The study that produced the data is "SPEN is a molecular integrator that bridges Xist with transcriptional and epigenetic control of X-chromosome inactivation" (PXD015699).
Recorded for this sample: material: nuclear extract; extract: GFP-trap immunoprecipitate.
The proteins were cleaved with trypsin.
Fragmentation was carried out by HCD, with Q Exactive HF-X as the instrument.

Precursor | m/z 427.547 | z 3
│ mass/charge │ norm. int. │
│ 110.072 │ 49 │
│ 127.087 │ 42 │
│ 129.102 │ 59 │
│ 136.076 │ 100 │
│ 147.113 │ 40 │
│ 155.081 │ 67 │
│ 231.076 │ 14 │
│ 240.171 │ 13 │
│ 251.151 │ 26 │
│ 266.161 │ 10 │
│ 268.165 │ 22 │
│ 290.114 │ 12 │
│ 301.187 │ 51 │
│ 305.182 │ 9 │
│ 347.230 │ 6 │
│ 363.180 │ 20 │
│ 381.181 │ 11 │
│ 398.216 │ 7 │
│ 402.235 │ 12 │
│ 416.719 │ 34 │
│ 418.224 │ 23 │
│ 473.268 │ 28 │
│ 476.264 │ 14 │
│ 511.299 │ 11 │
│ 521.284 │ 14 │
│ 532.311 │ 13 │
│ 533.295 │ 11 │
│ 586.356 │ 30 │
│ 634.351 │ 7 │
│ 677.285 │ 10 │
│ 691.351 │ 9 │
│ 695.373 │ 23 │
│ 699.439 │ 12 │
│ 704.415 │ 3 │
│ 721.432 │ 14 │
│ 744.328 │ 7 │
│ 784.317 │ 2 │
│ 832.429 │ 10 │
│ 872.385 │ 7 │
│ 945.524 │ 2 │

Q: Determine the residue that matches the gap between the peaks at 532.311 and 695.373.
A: Difference 163.062, in line with tyrosine (Y) (residue mass 163.063).

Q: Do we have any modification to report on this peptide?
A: The answer is no.

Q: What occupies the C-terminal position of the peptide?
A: K = lysine.

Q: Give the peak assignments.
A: [(147.11, "y(1)+ +K"), (347.23, "y(3)+ +TV"), (532.31, "y(5)+ +GQ"), (695.37, "y(6)+ +Y"), (832.43, "y(7)+ +H"), (416.72, "y(7)++"), (945.52, "y(8)+ +I"), (473.27, "y(8)++"), (129.10, "y(1)-H2O+"), (110.07, "imm(H)"), (136.08, "imm(Y)")]

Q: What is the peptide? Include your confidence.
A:
- DGYIHYGQTVK (prob. 99%)
Probably mixed in: GPILATPGK, charge 2, m/z 427.26; its peaks: b(2)+ 155.08, b(3)+ 268.17, y(3)+ 301.19, y(4)+ 402.24, y(6)+ 586.36, y(7)+ 699.44